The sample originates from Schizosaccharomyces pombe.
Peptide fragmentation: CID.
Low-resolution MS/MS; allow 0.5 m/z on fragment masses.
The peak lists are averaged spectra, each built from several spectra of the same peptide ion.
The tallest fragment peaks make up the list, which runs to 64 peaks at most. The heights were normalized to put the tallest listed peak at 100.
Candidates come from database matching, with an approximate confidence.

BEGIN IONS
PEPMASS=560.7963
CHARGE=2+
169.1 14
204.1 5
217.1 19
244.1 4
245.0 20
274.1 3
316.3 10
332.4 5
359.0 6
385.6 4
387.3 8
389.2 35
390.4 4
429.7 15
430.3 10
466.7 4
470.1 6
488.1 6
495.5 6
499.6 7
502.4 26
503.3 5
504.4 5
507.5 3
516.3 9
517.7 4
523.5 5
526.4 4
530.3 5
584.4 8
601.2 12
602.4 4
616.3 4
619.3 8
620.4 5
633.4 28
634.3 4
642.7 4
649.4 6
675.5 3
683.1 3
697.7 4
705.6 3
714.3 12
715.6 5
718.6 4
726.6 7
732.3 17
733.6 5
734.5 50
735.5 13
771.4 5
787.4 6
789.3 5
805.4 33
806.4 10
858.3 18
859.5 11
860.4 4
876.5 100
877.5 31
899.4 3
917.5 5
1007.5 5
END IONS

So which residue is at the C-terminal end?
K, that is, lysine.

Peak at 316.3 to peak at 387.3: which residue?
The gap is 71.0, which matches alanine (A), residue mass 71.0.

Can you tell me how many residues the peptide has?
The peptide is 11 residues long.

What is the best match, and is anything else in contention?
LMAATMIGQGK
Confidence: 99%

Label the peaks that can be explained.
204.1 y(2)
217.1 a(2)
245.0 b(2)
316.3 b(3)
332.4 y(3)
387.3 b(4)
389.2 y(4)
390.4 y(4) M+1
502.4 y(5)
503.3 y(5) M+1
601.2 b(6)-H2O
616.3 y(6)-NH3
619.3 b(6)
633.4 y(6)
634.3 y(6) M+1
714.3 b(7)-H2O
732.3 b(7)
734.5 y(7)
735.5 y(7) M+1
771.4 b(8)-H2O
787.4 y(8)-H2O
789.3 b(8)
805.4 y(8)
806.4 y(8) M+1
876.5 y(9)
877.5 y(9) M+1
899.4 b(9)-H2O
917.5 b(9)
1007.5 y(10)

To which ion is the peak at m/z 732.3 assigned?
The annotation at m/z 732.3 is b(7), which stands for the first 7 residues (LMAATMI), charge 1+.

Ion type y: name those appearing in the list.
y2, y3, y4, y5, y6, y7, y8, y9 and y10.